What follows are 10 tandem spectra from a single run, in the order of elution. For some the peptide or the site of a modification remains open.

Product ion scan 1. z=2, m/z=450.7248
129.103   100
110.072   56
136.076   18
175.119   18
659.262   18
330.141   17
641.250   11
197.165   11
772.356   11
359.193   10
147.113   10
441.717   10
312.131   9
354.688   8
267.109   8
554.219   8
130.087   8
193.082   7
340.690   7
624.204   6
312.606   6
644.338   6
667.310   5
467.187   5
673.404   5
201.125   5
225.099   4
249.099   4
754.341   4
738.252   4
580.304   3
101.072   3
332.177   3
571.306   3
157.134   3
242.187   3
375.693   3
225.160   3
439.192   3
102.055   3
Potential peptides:
#1 KLAEEHSS (95%)
Annotated peaks: {"102.055": "imm E", "110.072": "imm H", "193.082": "y2", "225.160": "b2-NH3", "242.187": "b2", "312.131": "y3-H2O", "330.141": "y3", "354.688": "b6 2+", "441.717": "precursor-H2O 2+", "467.187": "int. AEEH", "571.306": "b5", "641.250": "y6-H2O", "659.262": "y6", "754.341": "y7-H2O"}

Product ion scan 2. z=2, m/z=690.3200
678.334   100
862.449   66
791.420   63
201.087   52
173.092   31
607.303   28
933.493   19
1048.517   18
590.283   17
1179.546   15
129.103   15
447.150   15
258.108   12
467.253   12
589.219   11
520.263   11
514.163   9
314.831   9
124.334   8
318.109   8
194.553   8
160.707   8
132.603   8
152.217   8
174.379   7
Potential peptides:
#1 AEMDAAIASC[Carbamidomethyl]K[Carbamidomethyl]R (75%)
#2 none of these (25%)
Annotated peaks: {"173.092": "a2", "201.087": "b2", "258.108": "int. DAA", "318.109": "int. MDA", "447.150": "b4", "467.253": "y8 2+", "520.263": "y3", "589.219": "b6", "590.283": "y10 2+", "607.303": "y4", "678.334": "y5", "791.420": "y6", "862.449": "y7", "933.493": "y8", "1048.517": "y9", "1179.546": "y10"}

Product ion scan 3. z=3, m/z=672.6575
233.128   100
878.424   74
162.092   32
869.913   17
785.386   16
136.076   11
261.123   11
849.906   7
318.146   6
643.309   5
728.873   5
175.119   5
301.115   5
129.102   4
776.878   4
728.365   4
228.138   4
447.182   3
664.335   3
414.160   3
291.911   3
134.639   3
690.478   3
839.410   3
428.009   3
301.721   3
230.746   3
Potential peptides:
#1 [Delta:H(2)C(2)]-AYGENIGYSEKDRFQGR (35%)
#2 none of these (65%)
Annotated peaks: {"136.076": "imm Y", "175.119": "y1", "233.128": "a2", "261.123": "b2", "318.146": "b3", "447.182": "b4", "643.309": "y10 2+", "728.365": "y12 2+", "728.873": "y12 2+ M+1", "776.878": "y13-NH3 2+", "785.386": "y13 2+", "849.906": "y14 2+", "869.913": "y15-NH3 2+", "878.424": "y15 2+"}

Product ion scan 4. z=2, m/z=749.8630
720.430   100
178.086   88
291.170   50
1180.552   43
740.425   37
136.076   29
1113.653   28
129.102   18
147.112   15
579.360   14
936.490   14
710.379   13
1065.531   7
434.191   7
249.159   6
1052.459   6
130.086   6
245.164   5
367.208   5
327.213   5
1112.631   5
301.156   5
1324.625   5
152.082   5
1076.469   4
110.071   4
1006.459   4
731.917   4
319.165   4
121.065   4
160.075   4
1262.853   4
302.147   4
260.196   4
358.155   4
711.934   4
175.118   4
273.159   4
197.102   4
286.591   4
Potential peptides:
#1 [Acetyl]-YIDENQDRYIK (80%)
#2 none of these (20%)
Annotated peaks: {"129.102": "y1-H2O", "130.086": "y1-NH3", "136.076": "imm Y", "147.112": "y1", "178.086": "a1", "260.196": "y2", "291.170": "a2", "301.156": "b2-H2O", "319.165": "b2", "434.191": "b3", "579.360": "y4", "936.490": "y7", "1065.531": "y8", "1076.469": "b8", "1180.552": "y9"}

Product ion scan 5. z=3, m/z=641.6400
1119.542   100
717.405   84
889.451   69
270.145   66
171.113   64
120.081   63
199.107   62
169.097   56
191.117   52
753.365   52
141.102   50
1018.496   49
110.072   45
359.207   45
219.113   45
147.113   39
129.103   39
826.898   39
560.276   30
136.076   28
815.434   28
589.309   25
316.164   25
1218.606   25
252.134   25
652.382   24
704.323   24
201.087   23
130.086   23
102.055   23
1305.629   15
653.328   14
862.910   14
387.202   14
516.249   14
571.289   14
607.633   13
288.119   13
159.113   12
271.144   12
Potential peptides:
#1 TPAFAESVTEGDVRWEK at M+1 (40%)
#2 none of these (60%)
Annotated peaks: {"102.055": "imm E", "120.081": "imm F", "129.103": "y1-H2O", "130.086": "y1-NH3", "141.102": "int. PA-CO", "147.113": "y1", "169.097": "int. PA", "171.113": "a2", "191.117": "int. AF-CO", "199.107": "b2", "201.087": "int. AE", "219.113": "int. AF", "252.134": "b3-H2O", "270.145": "b3", "288.119": "int. AES", "316.164": "int. PAF", "359.207": "y5 2+", "387.202": "int. PAFA", "560.276": "y9 2+", "607.633": "y16 3+", "653.328": "y11 2+", "704.323": "b7", "717.405": "y5", "753.365": "y13 2+", "826.898": "y14 2+", "889.451": "y7", "1018.496": "y8", "1119.542": "y9", "1218.606": "y10", "1305.629": "y11"}

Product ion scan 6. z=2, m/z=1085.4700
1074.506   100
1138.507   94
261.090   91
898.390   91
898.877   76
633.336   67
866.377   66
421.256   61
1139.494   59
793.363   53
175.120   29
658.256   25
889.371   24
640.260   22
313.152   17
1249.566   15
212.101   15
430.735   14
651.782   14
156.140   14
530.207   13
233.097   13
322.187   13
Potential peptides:
#1 MELPGGTGC[Carbamidomethyl]QPTM[Oxidation]C[Carbamidomethyl]PDVFR at M+1 (85%)
#2 none of these (15%)
Annotated peaks: {"175.120": "y1", "212.101": "int. PGG", "233.097": "a2", "261.090": "b2", "313.152": "int. PGGT", "322.187": "y2", "421.256": "y3", "530.207": "int. PGGTGC[Carbamidomethyl]", "633.336": "y5", "793.363": "y6", "866.377": "y16-CH4SO 2+", "889.371": "y16-H2O 2+", "898.390": "y16 2+", "1074.506": "y9-CH4SO", "1138.507": "y9"}

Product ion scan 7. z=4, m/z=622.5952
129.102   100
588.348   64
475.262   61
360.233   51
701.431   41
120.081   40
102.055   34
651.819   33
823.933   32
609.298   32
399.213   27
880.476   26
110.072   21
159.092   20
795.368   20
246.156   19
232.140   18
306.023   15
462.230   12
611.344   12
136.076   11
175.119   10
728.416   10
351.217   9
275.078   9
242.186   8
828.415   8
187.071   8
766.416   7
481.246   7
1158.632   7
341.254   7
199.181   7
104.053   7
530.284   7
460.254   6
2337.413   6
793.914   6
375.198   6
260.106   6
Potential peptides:
#1 AMEPIVISAKTMLESAGGLIQTAR (90%)
Annotated peaks: {"102.055": "imm E", "104.053": "imm M", "175.119": "y1", "246.156": "y2", "351.217": "y6 2+", "475.262": "y4", "588.348": "y5", "701.431": "y6", "823.933": "y16 2+", "828.415": "b16-NH3 2+"}

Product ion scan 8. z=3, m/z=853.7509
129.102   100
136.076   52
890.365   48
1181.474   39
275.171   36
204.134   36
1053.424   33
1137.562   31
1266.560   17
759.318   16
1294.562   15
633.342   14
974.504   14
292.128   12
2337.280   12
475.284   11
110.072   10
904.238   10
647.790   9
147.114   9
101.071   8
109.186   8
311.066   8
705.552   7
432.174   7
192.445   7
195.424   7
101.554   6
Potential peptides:
#1 SRAEAES[Formyl]MYQIKYEELQSLAGK (25%)
#2 S[Formyl]RAEAESMYQIKYEELQSLAGK (25%)
#3 [Formyl]-SRAEAESMYQIKYEELQSLAGK (20%)
#4 none of these (30%)
The site of the modification is ambiguous.
Annotated peaks (top candidate): {"101.071": "imm Q", "129.102": "y1-H2O", "136.076": "imm Y", "147.114": "y1", "204.134": "y2", "275.171": "y3", "292.128": "int. YQ", "475.284": "y5", "633.342": "y11 2+", "647.790": "b11 2+", "759.318": "b7", "890.365": "b8", "974.504": "y9", "1053.424": "b9", "1137.562": "y10", "1181.474": "b10", "1294.562": "b11"}

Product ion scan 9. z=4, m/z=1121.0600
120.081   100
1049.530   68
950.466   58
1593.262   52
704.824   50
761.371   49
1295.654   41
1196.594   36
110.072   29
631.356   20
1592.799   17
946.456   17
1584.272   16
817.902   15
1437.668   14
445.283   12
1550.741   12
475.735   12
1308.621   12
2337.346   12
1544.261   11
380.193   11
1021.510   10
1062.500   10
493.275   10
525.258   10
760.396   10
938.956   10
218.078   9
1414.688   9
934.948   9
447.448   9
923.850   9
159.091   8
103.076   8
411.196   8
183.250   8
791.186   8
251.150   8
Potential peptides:
#1 LHELLDDNVFVPPESLQEVDEFHLILEYQAGEEWGQLK at M+2 (80%)
#2 LHELLDDNVFVPPESLQ[Deamidated]EVDEFHLILEYQAGEEWGQLK at M+1 (5%)
Deamidation and a 13C precursor both add about 1 Da.
Annotated peaks (top candidate): {"110.072": "imm H", "120.081": "imm F", "159.091": "imm W", "251.150": "b2", "380.193": "b3", "445.283": "y4", "475.735": "b8 2+", "493.275": "b4", "525.258": "b9 2+", "631.356": "y5", "760.396": "y6", "946.456": "y8", "950.466": "b8", "1049.530": "b9", "1196.594": "b10", "1295.654": "b11", "1308.621": "y11", "1437.668": "y12", "1544.261": "y26 2+", "1550.741": "y13", "1584.272": "y27-NH3 2+", "1592.799": "y27 2+"}

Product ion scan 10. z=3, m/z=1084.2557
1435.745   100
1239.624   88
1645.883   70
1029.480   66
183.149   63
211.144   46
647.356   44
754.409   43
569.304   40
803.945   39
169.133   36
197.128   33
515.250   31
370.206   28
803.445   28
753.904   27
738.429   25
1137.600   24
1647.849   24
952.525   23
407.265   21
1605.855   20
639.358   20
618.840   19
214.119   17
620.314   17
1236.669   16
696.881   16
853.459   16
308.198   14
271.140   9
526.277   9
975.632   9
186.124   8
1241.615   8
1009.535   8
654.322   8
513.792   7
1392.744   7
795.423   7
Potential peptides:
#1 [Delta:H(2)C(2)]-KYAHLVDVGQVGVNVPIPVPLPMFSFTGSR (75%)
#2 none of these (25%)
Annotated peaks: {"169.133": "int. VP-CO", "183.149": "int. PI-CO", "186.124": "int. VN-CO", "197.128": "int. VP", "211.144": "int. PI", "214.119": "int. VN", "271.140": "int. GVN", "308.198": "int. PIP", "370.206": "int. VGVN", "407.265": "int. VPIP", "515.250": "y9 2+", "526.277": "b4", "569.304": "b10 2+", "618.840": "b11 2+", "620.314": "y11 2+", "639.358": "b5", "647.356": "b12 2+", "654.322": "y6", "696.881": "b13 2+", "738.429": "b6", "753.904": "b14 2+", "754.409": "b14 2+ M+1", "803.445": "b15 2+", "803.945": "b15 2+ M+1", "853.459": "b7", "952.525": "b8", "1009.535": "b9", "1029.480": "y9", "1137.600": "b10", "1236.669": "b11", "1239.624": "y11", "1392.744": "b13", "1435.745": "y13", "1605.855": "b15", "1645.883": "y15"}

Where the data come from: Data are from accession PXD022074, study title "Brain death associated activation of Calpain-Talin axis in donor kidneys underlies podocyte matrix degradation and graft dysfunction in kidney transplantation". The sample analysed here came from Homo sapiens. Biopsies homogenised in RIPA with inhibitors; pools of five per outcome separated by SDS-PAGE, lanes cut into horizontal slices, in-gel reduction, alkylation and trypsin digestion; nano-UHPLC-MS/MS on Q Exactive HF, label-free. Sample conditions: run type: fraction series; material: kidney cortex biopsy, pooled; fraction: gel slice 13. Protease used: trypsin. MS/MS acquired on Q Exactive HF.